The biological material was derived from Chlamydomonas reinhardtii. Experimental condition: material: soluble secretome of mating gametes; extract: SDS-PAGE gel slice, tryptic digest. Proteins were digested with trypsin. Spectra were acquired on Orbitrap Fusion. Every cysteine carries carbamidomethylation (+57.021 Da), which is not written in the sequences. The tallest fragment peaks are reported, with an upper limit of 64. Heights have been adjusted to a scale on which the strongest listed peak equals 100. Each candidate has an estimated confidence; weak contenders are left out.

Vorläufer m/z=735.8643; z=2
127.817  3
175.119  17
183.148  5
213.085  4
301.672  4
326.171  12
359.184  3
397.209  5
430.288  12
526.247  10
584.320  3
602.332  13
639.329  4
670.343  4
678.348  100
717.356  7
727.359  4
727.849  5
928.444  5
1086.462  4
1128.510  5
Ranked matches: {"DPLAEIDDGDRVR": "very strong, 99%"}
Mods: none
Chemical formula: C60H99N19O24
Monoisotopic mass: 1469.7110 Da
Precursor error: +2.0 ppm
Intensity explained: 89%
Bond coverage: 10 of 12
Measured neutral mass: 1469.714 Da
Order not fixed by the main ion series: G9-D10, R11-V12
Peak annotations:
175.119 y1
430.288 y3
602.332 y5
717.356 y6
359.184 y6²⁺
678.348 y12²⁺
213.085 b2
326.171 b3
397.209 b4
526.247 b5
639.329 b6
584.320 y5-H2O
928.444 y8-NH3
1128.510 y10-NH3
727.359 prec-NH3²⁺